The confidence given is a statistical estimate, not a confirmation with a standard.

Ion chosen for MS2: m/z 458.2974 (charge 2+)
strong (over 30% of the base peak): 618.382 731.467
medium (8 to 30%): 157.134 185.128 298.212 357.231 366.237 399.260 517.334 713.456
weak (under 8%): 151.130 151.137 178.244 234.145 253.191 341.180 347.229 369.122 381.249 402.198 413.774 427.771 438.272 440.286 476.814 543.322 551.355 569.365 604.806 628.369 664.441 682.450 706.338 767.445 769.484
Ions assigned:
y2 +SK: 234.145
y3 +I: 347.229
y5 +GI: 517.334
y6 +T: 618.382
y7 +L: 731.467
y7²⁺: 366.237
b2 +AL: 185.128
b3 +L: 298.212
b4 +T: 399.260
b6 +GI: 569.365
b7 +I: 682.450
b8 +S: 769.484
y7-H2O: 713.456
y7-H2O²⁺: 357.231
y8-H2O²⁺: 413.774
b4-H2O: 381.249
b5-H2O: 438.272
b6-H2O: 551.355
b7-H2O: 664.441
a2: 157.134
Putative peptide: ALLTGIISK
Reliability: 99%
Mods: none
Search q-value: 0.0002
Protein match: Nuclear pore complex protein Nup205 (NUP205, Q92621)
Position in protein: 1674-1682
Taxon: Homo sapiens
Residues the ladder does not order: A1-L2, G5-I6

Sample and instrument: Sample: Homo sapiens. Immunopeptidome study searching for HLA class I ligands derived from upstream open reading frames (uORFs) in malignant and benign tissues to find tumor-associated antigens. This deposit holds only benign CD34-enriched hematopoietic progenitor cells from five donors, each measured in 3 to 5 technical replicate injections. Protease: none. The peptide ions were fragmented by CID.